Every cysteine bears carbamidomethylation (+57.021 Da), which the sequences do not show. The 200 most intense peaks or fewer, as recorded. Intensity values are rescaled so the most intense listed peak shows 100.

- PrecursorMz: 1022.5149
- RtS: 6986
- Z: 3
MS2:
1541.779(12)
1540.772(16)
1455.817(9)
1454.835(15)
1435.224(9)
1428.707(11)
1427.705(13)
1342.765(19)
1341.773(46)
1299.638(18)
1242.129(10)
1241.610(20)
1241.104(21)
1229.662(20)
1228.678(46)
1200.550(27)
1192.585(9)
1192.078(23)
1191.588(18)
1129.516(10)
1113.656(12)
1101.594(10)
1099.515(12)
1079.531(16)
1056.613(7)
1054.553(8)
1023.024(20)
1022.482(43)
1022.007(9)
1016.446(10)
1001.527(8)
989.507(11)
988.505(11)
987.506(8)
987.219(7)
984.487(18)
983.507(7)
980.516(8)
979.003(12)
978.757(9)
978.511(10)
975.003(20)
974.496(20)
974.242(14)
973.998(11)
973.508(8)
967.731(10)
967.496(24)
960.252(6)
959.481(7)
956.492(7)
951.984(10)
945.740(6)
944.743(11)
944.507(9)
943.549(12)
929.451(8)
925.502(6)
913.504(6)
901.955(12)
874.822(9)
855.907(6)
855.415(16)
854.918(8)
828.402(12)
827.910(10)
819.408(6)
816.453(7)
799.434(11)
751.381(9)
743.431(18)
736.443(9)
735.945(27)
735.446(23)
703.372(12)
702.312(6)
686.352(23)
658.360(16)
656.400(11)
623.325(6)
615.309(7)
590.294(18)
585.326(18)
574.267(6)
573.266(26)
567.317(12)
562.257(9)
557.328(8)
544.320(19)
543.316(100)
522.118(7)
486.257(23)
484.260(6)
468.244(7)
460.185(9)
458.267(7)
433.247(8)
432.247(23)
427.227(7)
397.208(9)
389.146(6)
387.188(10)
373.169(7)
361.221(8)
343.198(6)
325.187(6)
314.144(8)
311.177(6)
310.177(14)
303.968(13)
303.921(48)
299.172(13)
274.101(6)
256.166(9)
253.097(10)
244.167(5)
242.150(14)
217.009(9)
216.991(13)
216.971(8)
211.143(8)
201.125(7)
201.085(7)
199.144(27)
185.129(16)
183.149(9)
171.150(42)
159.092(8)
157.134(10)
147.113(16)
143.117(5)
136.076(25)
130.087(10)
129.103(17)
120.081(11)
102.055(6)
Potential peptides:
- VVGSELVDTYTVYVIQVTDGNHEWTIK, strong, 90%
Mods: none | Elemental formula: C139H213N33O45 | Matched intensity: 25% | Backbone bonds with an ion: 14 of 26 | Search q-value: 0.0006 | Protein match: Nischarin (Nisch, Q80TM9) | Residues: 22-48 | Organism: Mus musculus | Neutral mass: 3064.523 Da
Peak assignments:
- a2, 171.150
- y10, 1200.550
- b2, 199.144
- imm. Y, 136.076
- y21^2, 1241.104
- y21^2 isotope, 1241.610
- b6, 585.326
- y20^2, 1191.588
- y8, 984.487
- y11, 1299.638
- y1-18, 129.103
- y1, 147.113
- y13, 1540.772
- y5-18, 658.360
- y12, 1427.705
- y13 isotope, 1541.779
- y15^2, 901.955
- y9, 1099.515
- b6-18, 567.317
- b8, 799.434
- y12 isotope, 1428.707
- y1-17, 130.087
- internal-GSEL, 387.188
- b3, 256.166
- a6, 557.328
- imm. W, 159.092
- internal-VGSE, 373.169
- b4-18, 325.187
- imm. E, 102.055
- b4, 343.198
- internal-GSE, 274.101
Probable co-eluting peptide: ALNAGYILNGLTVSIPGLEK (2+), giving b2 185.129, b3 299.172, b5 427.227, y5 543.316, b6 590.294, y6 656.400, b7 703.372, y7 743.431, y9 943.549, y11 1113.656

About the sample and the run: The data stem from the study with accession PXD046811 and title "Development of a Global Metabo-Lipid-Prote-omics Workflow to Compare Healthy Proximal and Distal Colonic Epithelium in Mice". Sample source (organism): Mus musculus. The sample: genotype: wild type; health: healthy. The protease used was trypsin. Instrument and fragmentation method: Q Exactive HF-X, HCD.